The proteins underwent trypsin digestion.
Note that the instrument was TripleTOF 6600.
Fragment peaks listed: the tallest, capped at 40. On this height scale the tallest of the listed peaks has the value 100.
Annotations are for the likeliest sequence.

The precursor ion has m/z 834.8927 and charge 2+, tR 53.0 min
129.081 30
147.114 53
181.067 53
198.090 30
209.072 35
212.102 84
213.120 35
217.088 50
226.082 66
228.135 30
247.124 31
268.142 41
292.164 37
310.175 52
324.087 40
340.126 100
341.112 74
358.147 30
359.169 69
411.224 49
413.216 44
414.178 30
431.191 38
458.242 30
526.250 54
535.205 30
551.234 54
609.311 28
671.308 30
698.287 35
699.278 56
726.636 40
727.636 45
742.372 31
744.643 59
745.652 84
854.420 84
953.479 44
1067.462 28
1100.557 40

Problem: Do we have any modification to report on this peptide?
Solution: Modifications to report: none.

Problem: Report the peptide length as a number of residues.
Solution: A total of 14 residues.

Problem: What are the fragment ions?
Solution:
340.126  b3-H2O
854.420  y7
341.112  b3-NH3
359.169  int. PNF
226.082  b2-NH3
699.278  b6-NH3
526.250  y4
147.114  y1
310.175  y2
411.224  y3
953.479  y8
1100.557  y9
292.164  y2-H2O
698.287  b6-H2O
458.242  int. PNFV

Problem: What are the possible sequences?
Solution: QNDPNFVLNTDTYK (confident, 99%)

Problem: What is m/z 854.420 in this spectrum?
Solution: That's y7 at m/z 854.420, in other words the last 7 residues (LNTDTYK), charge 1+.

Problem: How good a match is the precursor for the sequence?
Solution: Theoretical m/z = 834.8968, thus error = -5.0 ppm.